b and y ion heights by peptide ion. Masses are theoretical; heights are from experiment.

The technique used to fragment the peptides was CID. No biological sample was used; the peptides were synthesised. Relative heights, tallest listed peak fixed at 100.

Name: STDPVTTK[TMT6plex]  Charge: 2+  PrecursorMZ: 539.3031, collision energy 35
- 189.087/2 <b2>
- 304.114/9 <b3>
- 339.223/1 <y4^2+>
- 376.276/39 <y1>
- 387.750/100 <y5^2+>
- 401.167/4 <b4>
- 445.263/59 <y6^2+>
- 477.323/36 <y2>
- 495.787/6 <y7^2+>
- 500.235/34 <b5>
- 578.371/50 <y3>
- 601.283/22 <b6>
- 677.440/6 <y4>
- 702.330/20 <b7>
- 774.492/28 <y5>
- 889.519/5 <y6>

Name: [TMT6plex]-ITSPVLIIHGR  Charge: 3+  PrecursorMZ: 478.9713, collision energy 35
- 175.119/6 <y1>
- 185.103/9 <y3^2+>
- 232.140/17 <y2>
- 241.645/15 <y4^2+>
- 298.187/20 <y5^2+>
- 343.254/2 <b1>
- 354.729/27 <y6^2+>
- 369.199/85 <y3>
- 444.302/2 <b2>
- 452.790/8 <y8^2+>
- 482.283/7 <y4>
- 531.334/38 <b3>
- 595.367/84 <y5>
- 602.387/16 <b9^2+>
- 630.898/3 <b10^2+>
- 708.452/46 <y6>
- 727.455/100 <b5>
- 807.520/3 <y7>
- 840.539/59 <b6>
- 953.623/13 <b7>
- 1066.707/4 <b8>

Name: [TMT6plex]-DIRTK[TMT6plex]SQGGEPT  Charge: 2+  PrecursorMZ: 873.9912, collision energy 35
- 345.197/3 <b1>
- 580.364/4 <b6^2+>
- 644.393/3 <b7^2+>
- 645.354/1 <y10^2+>
- 672.904/2 <b8^2+>
- 701.896/100 <y11^2+>
- 765.936/47 <b10^2+>
- 814.462/5 <b11^2+>
- 1133.600/1 <y9>
- 1402.785/3 <y11>
- 1530.864/2 <b10>

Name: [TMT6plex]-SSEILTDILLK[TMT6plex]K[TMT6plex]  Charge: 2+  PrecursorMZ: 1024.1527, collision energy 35
- 317.202/3 <b1>
- 376.276/17 <y1>
- 404.234/5 <b2>
- 533.277/38 <b3>
- 594.410/1 <y6^2+>
- 644.934/6 <y7^2+>
- 646.361/35 <b4>
- 701.476/6 <y8^2+>
- 733.534/41 <y2>
- 758.018/7 <y9^2+>
- 759.445/32 <b5>
- 822.539/5 <y10^2+>
- 836.518/37 <b11^2+>
- 846.618/35 <y3>
- 860.493/13 <b6>
- 866.055/9 <y11^2+>
- 959.702/37 <y4>
- 975.520/100 <b7>
- 1072.786/75 <y5>
- 1088.604/26 <b8>
- 1187.813/26 <y6>
- 1201.688/29 <b9>
- 1288.860/40 <y7>
- 1314.772/20 <b10>
- 1401.944/35 <y8>
- 1515.029/18 <y9>
- 1644.071/4 <y10>
- 1672.030/20 <b11>
- 1731.103/6 <y11>

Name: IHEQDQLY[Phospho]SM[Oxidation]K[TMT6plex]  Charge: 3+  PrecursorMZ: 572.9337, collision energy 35
- 251.150/6 <b2>
- 262.159/9 <y2^2+>
- 305.675/34 <y3^2+>
- 312.143/2 <b5^2+>
- 376.276/79 <y1>
- 380.193/2 <b3>
- 427.190/42 <y4^2+>
- 432.714/13 <b7^2+>
- 483.732/25 <y5^2+>
- 508.251/9 <b4>
- 523.311/36 <y2>
- 547.761/18 <y6^2+>
- 554.229/100 <b8^2+>
- 597.745/14 <b9^2+>
- 605.275/9 <y7^2+>
- 610.343/97 <y3>
- 623.278/12 <b5>
- 669.304/2 <y8^2+>
- 671.263/18 <b10^2+>
- 733.825/5 <y9^2+>
- 751.337/31 <b6>
- 802.355/3 <y10^2+>
- 853.373/22 <y4>
- 864.421/62 <b7>
- 1107.451/18 <b8>
- 1194.483/2 <b9>

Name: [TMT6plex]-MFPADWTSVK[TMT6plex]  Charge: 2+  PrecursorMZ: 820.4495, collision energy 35
- 361.211/19 <b1>
- 376.276/15 <y1>
- 475.344/4 <y2>
- 508.279/28 <b2>
- 562.376/8 <y3>
- 566.814/1 <y8^2+>
- 605.332/1 <b3>
- 640.348/3 <y9^2+>
- 663.424/8 <y4>
- 676.369/3 <b4>
- 791.396/100 <b5>
- 849.503/49 <y5>
- 964.530/5 <y6>
- 977.475/3 <b6>
- 1035.567/6 <y7>
- 1078.523/4 <b7>
- 1132.620/43 <y8>
- 1165.555/3 <b8>
- 1264.623/5 <b9>
- 1279.688/12 <y9>

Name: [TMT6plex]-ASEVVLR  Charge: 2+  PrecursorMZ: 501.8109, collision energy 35
- 175.119/31 <y1>
- 288.203/13 <y2>
- 301.207/8 <b1>
- 387.271/6 <y3>
- 388.239/9 <b2>
- 486.340/51 <y4>
- 517.282/42 <b3>
- 615.382/9 <y5>
- 616.350/51 <b4>
- 702.414/21 <y6>
- 715.419/100 <b5>
- 828.503/56 <b6>

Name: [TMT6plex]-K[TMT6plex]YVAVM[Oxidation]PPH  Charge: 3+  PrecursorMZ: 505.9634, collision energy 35
- 156.077/5 <y1>
- 253.130/5 <y2>
- 294.218/2 <b1^2+>
- 350.182/22 <y3>
- 375.749/4 <b2^2+>
- 425.284/15 <b3^2+>
- 460.802/25 <b4^2+>
- 510.336/29 <b5^2+>
- 583.854/100 <b6^2+>
- 632.380/2 <b7^2+>
- 667.323/2 <y6>
- 680.907/7 <b8^2+>

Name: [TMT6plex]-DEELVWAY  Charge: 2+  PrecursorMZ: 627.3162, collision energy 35
- 253.118/20 <y2>
- 439.198/43 <y3>
- 538.266/10 <y4>
- 716.366/10 <b4>
- 815.435/100 <b5>
- 1001.514/53 <b6>
- 1072.551/7 <b7>

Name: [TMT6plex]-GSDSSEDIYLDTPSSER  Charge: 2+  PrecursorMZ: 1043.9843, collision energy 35
- 374.224/2 <b2>
- 391.194/2 <y3>
- 478.226/2 <y4>
- 489.251/37 <b3>
- 575.278/10 <y5>
- 576.283/5 <b4>
- 663.315/2 <b5>
- 676.326/90 <y6>
- 712.831/1 <y12^2+>
- 756.347/1 <y13^2+>
- 791.353/7 <y7>
- 792.357/7 <b6>
- 904.437/6 <y8>
- 907.384/54 <b7>
- 1020.468/16 <b8>
- 1067.500/10 <y9>
- 1180.584/38 <y10>
- 1183.532/12 <b9>
- 1295.611/7 <y11>
- 1296.616/13 <b10>
- 1411.643/100 <b11>
- 1424.654/3 <y12>
- 1511.686/4 <y13>
- 1512.690/8 <b12>
- 1598.718/27 <y14>
- 1912.850/3 <b16>

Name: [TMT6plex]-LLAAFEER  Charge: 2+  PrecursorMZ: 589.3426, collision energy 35
- 175.119/9 <y1>
- 304.162/75 <y2>
- 343.254/20 <b1>
- 433.204/1 <y3>
- 456.338/18 <b2>
- 527.375/20 <b3>
- 580.273/9 <y4>
- 598.413/22 <b4>
- 651.310/9 <y5>
- 722.347/18 <y6>
- 745.481/24 <b5>
- 835.431/31 <y7>
- 874.524/100 <b6>
- 1003.566/28 <b7>

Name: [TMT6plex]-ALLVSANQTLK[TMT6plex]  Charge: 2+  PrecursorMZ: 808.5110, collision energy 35
- 301.207/24 <b1>
- 376.276/29 <y1>
- 414.291/46 <b2>
- 489.360/17 <y2>
- 527.375/74 <b3>
- 590.407/20 <y3>
- 626.444/69 <b4>
- 713.476/27 <b5>
- 718.466/10 <y4>
- 784.513/13 <b6>
- 832.509/28 <y5>
- 898.556/11 <b7>
- 903.546/28 <y6>
- 990.578/100 <y7>
- 1026.615/13 <b8>
- 1089.646/58 <y8>
- 1127.662/12 <b9>
- 1202.731/31 <y9>
- 1240.746/12 <b10>
- 1315.815/18 <y10>